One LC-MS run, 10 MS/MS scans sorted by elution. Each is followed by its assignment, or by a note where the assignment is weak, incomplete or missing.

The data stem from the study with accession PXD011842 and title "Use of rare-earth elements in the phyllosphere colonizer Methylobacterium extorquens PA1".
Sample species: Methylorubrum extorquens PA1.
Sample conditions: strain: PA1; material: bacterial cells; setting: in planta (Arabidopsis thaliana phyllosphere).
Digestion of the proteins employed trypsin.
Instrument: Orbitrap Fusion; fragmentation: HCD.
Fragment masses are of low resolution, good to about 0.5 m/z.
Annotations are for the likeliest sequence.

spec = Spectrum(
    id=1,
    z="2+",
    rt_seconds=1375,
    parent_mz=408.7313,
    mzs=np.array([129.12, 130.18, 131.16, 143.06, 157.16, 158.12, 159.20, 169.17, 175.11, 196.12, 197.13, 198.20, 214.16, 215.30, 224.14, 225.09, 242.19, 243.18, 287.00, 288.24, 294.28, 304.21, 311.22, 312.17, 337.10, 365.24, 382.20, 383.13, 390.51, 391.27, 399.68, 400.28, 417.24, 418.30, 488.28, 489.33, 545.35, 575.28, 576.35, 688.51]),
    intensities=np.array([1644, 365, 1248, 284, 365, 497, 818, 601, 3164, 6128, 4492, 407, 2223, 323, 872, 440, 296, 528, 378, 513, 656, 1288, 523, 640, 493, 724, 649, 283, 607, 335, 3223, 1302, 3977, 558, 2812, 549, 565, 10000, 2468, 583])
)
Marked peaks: {"y1 +R": 175.11, "y2 +E": 304.21, "y3 +L": 417.24, "y4 +A": 488.28, "y5 +S": 575.28, "y5^2": 288.24, "y6 +I": 688.51, "b2 +QI": 242.19, "y1-H2O": 157.16, "y1-NH3": 158.12, "b2-H2O": 224.14, "b3-H2O": 311.22, "b3-NH3": 312.17, "b4-H2O": 382.20, "a2": 214.16, "p-H2O^2": 399.68, "y3+i": 418.30, "y4+i": 489.33, "y5+i": 576.35}
Putative peptide: QISALER (confidence 98%)
Bonds covered: 6 of 6 | Observed mass: 815.448 Da | Residues whose order the peaks leave open: none

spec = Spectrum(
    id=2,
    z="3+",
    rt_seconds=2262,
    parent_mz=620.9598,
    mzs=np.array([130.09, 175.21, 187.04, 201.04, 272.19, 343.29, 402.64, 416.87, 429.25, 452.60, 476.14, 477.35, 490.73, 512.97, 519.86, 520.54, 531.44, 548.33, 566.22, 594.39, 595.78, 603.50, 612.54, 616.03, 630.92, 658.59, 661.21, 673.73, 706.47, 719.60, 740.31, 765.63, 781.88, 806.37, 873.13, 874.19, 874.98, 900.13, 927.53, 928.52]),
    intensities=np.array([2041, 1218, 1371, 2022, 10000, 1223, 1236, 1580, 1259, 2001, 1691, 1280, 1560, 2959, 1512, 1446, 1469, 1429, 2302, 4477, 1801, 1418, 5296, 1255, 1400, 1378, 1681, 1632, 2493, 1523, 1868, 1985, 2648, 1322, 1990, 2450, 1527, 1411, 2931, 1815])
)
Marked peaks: {"y1 +R": 175.21, "y2 +P": 272.19, "y8": 740.31, "b2 +WR": 343.29, "b8": 927.53, "b9^2 +P": 512.97, "b13^2": 673.73, "b8+i": 928.52}
Putative peptide: WRPEDADGPPPGAGADPR (confidence 70%)
Observed mass: 1859.858 Da

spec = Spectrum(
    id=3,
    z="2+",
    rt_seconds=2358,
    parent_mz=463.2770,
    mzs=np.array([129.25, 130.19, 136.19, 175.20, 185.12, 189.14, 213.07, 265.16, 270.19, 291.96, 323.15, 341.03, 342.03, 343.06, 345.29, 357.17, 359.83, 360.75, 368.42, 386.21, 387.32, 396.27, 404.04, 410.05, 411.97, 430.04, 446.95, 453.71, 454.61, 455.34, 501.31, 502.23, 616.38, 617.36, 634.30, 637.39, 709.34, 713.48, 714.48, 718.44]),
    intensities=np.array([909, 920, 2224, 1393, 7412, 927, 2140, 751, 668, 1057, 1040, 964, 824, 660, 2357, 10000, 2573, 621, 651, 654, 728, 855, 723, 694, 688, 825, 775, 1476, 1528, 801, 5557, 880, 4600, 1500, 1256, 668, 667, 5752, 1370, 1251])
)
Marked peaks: {"y1 +R": 175.20, "y3 +AV": 345.29, "y5 +GV": 501.31, "y6 +D": 616.38, "y7 +P": 713.48, "y7^2": 357.17, "b2 +VL": 213.07, "a2": 185.12, "p-H2O^2": 454.61, "y5+i": 502.23, "y6+i": 617.36, "y7+i": 714.48}
Putative peptide: VLPDGVAVR (confidence 90%)
Bonds covered: 5 of 8 | Observed mass: 924.539 Da | Residues whose order the peaks leave open: V1-L2, G5-V6, A7-V8

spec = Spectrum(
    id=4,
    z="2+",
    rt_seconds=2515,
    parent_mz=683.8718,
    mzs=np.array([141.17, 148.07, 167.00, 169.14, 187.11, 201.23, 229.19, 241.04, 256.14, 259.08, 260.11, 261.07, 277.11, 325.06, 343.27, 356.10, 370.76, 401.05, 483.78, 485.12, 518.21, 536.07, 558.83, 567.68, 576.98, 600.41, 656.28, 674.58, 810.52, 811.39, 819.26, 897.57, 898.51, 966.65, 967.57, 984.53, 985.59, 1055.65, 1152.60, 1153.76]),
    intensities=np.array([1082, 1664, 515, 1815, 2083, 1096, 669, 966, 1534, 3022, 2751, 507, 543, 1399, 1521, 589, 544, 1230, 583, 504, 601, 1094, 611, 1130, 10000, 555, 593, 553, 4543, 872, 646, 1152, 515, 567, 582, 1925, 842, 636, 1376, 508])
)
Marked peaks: {"y5": 600.41, "y7 +PL": 810.52, "y8 +S": 897.57, "y9 +S": 984.53, "y10 +A": 1055.65, "y11 +P": 1152.60, "y11^2": 576.98, "b10": 966.65, "y9-NH3": 967.57, "a2": 187.11, "y7+i": 811.39, "y8+i": 898.51, "y9+i": 985.59, "y11+i": 1153.76}
Putative peptide: TLPASSPLAQPER (confidence 98%)
Bonds covered: 7 of 12 | Observed mass: 1365.729 Da | Residues whose order the peaks leave open: T1-L2, P7-L8, A9-Q10, P11-R13

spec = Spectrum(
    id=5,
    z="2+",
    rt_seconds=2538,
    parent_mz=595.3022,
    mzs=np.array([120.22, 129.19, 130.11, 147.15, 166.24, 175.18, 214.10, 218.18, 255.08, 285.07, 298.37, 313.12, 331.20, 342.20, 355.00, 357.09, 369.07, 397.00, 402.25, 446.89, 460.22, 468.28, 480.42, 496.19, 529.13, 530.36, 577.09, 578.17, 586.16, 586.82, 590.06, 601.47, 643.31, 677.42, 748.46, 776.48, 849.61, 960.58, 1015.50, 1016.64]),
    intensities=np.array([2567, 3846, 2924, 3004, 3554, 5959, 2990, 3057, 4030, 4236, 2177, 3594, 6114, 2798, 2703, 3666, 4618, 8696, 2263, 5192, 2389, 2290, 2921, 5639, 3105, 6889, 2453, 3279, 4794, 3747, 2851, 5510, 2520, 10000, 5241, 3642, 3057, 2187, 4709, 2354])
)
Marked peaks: {"y1 +R": 175.18, "y2 +R": 331.20, "y3 +E": 460.22, "y7^2": 446.89, "b5": 496.19, "b6 +F": 643.31, "b9 +SER": 1015.50, "y2-H2O": 313.12, "a5": 468.28, "p-H2O^2": 586.16, "Imm-F": 120.22, "b9+i": 1016.64}
Putative peptide: [Gln->pyro-Glu]-QGEVVFSERR (confidence 95%)
Bonds covered: 6 of 9 | Observed mass: 1188.590 Da | Residues whose order the peaks leave open: Q1-E3

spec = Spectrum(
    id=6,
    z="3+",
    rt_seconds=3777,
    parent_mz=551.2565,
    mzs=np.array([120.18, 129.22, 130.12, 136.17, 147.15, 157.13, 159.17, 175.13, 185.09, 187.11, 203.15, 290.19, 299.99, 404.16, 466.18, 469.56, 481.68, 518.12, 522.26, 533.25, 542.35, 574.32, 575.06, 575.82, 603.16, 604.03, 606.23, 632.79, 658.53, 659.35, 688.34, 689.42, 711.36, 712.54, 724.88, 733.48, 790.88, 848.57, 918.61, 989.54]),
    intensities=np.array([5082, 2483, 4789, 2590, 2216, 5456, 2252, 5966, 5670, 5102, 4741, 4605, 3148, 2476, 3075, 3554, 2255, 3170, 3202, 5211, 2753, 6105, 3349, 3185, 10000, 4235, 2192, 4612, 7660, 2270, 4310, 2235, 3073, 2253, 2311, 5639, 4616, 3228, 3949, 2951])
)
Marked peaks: {"y1 +R": 175.13, "y2 +D": 290.19, "y3^2 +D": 203.15, "y6^2 +RFV": 404.16, "y8^2 +LD": 518.12, "y10^2 +ID": 632.79, "y12^2 +SD": 733.48, "y13^2 +D": 790.88, "b2 +AD": 187.11, "b10^2": 575.06, "y1-H2O": 157.13, "a2": 159.17, "Imm-F": 120.18}
Putative peptide: ADSDIDLDRFVDDR (confidence 99%)
Bonds covered: 9 of 13 | Observed mass: 1650.748 Da | Residues whose order the peaks leave open: S3-D4, I5-D6, L7-D8, R9-F10

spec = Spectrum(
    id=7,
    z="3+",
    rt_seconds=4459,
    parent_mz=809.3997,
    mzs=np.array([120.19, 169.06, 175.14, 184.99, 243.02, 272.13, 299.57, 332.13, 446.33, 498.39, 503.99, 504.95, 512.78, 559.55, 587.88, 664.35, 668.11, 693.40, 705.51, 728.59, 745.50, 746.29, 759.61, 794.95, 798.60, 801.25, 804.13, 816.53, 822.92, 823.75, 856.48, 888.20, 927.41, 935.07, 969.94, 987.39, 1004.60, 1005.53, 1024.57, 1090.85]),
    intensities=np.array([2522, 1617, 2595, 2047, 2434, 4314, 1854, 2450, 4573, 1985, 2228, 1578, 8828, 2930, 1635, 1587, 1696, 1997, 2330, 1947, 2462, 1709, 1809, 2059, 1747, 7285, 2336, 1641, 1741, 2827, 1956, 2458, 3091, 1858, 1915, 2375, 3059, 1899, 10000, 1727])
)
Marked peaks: {"y1 +R": 175.14, "y4 +GVD": 446.33, "y7 +SVL": 745.50, "y8 +A": 816.53, "y10 +ST": 1004.60, "y17^2": 856.48, "b4": 498.39, "b9^2": 503.99, "y8-H2O": 798.60, "b11-H2O^2": 587.88, "Imm-F": 120.19, "y10+i": 1005.53}
Putative peptide: RIEVGC[Carbamidomethyl]FGSEGMVSTASVLGVDR (confidence 90%)
Bonds covered: 8 of 22 | Observed mass: 2425.177 Da | Residues whose order the peaks leave open: R1-V4, G5-C6, F7-S9, E10-V13, S14-T15, S17-L19, G20-D22

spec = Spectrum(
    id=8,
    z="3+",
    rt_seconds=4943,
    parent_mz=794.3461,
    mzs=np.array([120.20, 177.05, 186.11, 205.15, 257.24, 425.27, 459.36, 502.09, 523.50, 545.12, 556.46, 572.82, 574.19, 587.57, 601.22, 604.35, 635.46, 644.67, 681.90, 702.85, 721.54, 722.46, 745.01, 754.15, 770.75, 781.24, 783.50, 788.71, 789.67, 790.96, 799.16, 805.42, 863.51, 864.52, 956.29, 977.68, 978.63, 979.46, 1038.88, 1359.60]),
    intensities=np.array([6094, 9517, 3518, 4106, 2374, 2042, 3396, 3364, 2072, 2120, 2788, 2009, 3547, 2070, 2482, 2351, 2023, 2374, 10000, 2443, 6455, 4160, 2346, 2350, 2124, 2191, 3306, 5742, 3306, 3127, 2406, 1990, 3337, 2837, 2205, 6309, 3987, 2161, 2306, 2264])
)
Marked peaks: no ion series assigned
Putative peptide: unidentified
Observed mass: 2380.016 Da

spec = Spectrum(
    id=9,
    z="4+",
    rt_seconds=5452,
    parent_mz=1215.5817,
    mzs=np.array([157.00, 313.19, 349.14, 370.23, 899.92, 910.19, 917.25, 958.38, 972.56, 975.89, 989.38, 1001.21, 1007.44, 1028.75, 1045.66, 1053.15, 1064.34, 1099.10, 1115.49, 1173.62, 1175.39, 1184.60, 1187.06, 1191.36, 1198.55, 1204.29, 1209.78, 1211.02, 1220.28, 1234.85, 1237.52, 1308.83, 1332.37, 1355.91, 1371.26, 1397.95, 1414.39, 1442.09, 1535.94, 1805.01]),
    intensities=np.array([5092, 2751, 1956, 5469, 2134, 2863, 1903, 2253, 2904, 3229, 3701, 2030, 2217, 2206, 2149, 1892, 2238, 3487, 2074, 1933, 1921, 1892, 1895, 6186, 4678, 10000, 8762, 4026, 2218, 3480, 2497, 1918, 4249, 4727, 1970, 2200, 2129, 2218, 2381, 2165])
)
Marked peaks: no ion series assigned
Putative peptide: no peptide assigned
Observed mass: 4858.298 Da

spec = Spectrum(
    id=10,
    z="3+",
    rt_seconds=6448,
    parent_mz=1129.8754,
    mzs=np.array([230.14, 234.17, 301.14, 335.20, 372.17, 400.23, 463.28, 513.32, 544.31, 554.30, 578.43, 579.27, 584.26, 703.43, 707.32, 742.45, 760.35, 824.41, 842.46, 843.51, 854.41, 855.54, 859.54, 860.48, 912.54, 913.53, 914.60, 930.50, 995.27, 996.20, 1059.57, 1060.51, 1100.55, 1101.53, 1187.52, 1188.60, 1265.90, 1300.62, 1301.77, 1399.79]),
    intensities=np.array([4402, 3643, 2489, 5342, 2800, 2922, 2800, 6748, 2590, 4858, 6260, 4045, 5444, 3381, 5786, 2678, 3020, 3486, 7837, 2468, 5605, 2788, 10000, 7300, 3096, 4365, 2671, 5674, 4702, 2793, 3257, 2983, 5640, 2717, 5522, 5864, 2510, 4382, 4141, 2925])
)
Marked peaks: {"y2 +SK": 234.17, "y3 +T": 335.20, "y4 +Q": 463.28, "y5 +D": 578.43, "y6 +E": 707.32, "y7 +F": 854.41, "y9 +DM": 1100.55, "y10 +S": 1187.52, "y11 +I": 1300.62, "b4": 372.17, "b7 +SLM": 703.43, "b8 +G": 760.35, "b9 +V": 859.54, "b10 +A": 930.50, "b20^2": 995.27, "b6-H2O": 554.30, "b8-H2O": 742.45, "b9-NH3": 842.46, "a3": 230.14, "a6": 544.31, "y12 or y26-H2O^2": 1399.79, "b9-NH3+i": 843.51, "y7+i": 855.54, "y9+i": 1101.53, "y11+i": 1301.77}
Putative peptide: TGVNSLMGVAPTAQDFVTQAVISDMFEDQTSK (confidence 90%)
Bonds covered: 15 of 31 | Observed mass: 3386.604 Da | Residues whose order the peaks leave open: T1-N4, S5-M7, P11-A20, D24-M25, S31-K32